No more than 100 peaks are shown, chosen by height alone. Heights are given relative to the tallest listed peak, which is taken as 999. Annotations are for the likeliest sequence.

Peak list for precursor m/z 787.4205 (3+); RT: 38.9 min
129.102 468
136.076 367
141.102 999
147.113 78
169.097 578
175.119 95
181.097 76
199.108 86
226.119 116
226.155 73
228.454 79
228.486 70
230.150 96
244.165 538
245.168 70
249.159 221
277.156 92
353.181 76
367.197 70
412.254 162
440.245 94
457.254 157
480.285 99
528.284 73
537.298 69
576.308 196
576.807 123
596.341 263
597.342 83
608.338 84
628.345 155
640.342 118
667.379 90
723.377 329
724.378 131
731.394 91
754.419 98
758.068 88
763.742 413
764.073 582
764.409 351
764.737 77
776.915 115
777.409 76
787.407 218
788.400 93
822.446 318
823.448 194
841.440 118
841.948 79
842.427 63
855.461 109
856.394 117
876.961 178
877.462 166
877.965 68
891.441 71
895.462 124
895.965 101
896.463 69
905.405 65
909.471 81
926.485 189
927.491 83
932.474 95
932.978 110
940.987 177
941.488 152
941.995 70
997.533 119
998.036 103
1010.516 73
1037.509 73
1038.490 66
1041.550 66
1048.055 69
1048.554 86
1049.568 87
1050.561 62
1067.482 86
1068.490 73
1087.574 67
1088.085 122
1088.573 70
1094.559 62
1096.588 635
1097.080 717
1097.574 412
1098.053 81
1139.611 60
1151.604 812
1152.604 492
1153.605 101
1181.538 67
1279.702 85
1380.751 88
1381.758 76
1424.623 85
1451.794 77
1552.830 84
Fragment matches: 147.113 y1 +K, 244.165 y2 +P, 412.254 y4 +PA, 596.341 y6 +PS, 667.379 y7 +A, 754.419 y8 +S, 855.461 y9 +T, 926.485 y10 +A, 1151.604 y12 +PQ, 576.308 y12 2+, 1279.702 y13 +K, 1380.751 y14 +T, 1451.794 y15 +A, 1552.830 y16 +T, 776.915 y16 2+, 841.440 y17 2+ +E, 876.961 y18 2+ +A, 940.987 y19 2+ +Q, 997.533 y20 2+ +L, 1048.055 y21 2+ +T, 1096.588 y22 2+ +P, 731.394 y22 3+, 763.742 y23 3+ +P, 169.097 b2 +AP, 367.197 b4 +PT, 480.285 b5 +L, 608.338 b6 +Q, 909.471 b9 +AET, 129.102 y1-H2O, 226.155 y2-H2O, 932.474 y19-NH3 2+, 1087.574 y22-H2O 2+, 1088.085 y22-NH3 2+, 141.102 a2, 181.097 int. PT-H2O, 199.108 int. PT, 226.119 int. PQ, 230.150 int. TK, 353.181 int. APSP, 245.168 y2 isotope, 576.807 y12 2+ isotope, 597.342 y6 isotope, 764.073 y23 3+ isotope, 764.409 y23 3+ 2nd isotope, 764.737 y23 3+ 3rd isotope, 777.409 y16 2+ isotope, 841.948 y17 2+ isotope, 877.462 y18 2+ isotope, 877.965 y18 2+ 2nd isotope, 927.491 y10 isotope, 932.978 y19-NH3 2+ isotope, 941.488 y19 2+ isotope, 941.995 y19 2+ 2nd isotope, 998.036 y20 2+ isotope, 1048.554 y21 2+ isotope, 1097.080 y22 2+ isotope, 1097.574 y22 2+ 2nd isotope, 1152.604 y12 isotope, 1153.605 y12 2nd isotope, 1381.758 y14 isotope
Top candidate: APPTLQAETATKPQATSAPSPAPK [99%]
Modifications: none
Elemental formula: C103H170N28O35
Calculated monoisotopic mass: 2359.2383 Da
Mass error: +0.6 ppm
Matched intensity: 72%
Cleavages seen: 20 of 23
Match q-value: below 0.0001
Measured neutral mass: 2359.240 Da
Residues whose order the peaks leave open: P13-Q14, P19-S20, P21-A22
Apparently also in the isolation window: YLTEHPDPNNENIVGYNNKK (3+), giving 277.156 b2, 723.377 y6, 822.446 y7, 1049.568 y9, 1067.482 b9

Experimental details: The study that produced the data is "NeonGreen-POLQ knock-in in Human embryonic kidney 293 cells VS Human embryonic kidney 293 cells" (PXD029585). Sample organism: Homo sapiens. Sample details: strain: HEK-293T; material: nuclear extract; extract: mNeonGreen-Trap immunoprecipitation. Protease used: trypsin. Acquisition details: instrument Orbitrap Exploris 480, fragmentation HCD.